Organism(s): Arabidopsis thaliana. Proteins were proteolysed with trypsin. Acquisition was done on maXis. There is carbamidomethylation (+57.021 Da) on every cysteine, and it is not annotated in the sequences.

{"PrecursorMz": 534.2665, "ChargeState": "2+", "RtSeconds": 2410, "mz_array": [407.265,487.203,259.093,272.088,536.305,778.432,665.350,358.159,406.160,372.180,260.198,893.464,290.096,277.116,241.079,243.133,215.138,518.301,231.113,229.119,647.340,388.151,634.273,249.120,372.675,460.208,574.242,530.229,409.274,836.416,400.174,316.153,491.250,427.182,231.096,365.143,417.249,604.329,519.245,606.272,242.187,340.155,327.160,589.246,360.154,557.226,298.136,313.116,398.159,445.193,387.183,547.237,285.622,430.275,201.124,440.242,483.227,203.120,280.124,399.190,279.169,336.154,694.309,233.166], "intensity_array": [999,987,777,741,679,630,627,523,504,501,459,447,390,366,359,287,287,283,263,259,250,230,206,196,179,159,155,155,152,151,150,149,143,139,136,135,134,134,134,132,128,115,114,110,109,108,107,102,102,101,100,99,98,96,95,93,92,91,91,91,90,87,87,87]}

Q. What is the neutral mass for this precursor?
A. The m/z less the proton mass (1.00728), all multiplied by 2, is 1066.518 Da.

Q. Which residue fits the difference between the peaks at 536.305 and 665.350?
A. Difference 129.045, in line with glutamate (E) (residue mass 129.043).

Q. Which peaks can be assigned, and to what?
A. 242.187: y2-H2O, 260.198: y2, 272.088: b3-H2O, 290.096: b3, 358.159: int. DLE, 388.151: int. EEF-H2O, 406.160: int. EEF, 407.265: y3, 445.193: int. SDLE, 487.203: int. DLEE, 518.301: y4-H2O, 519.245: int. LEEF, 536.305: y4, 647.340: y5-H2O, 665.350: y5, 778.432: y6, 893.464: y7

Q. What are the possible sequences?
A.
- SSDLEEFLK | very high, 99%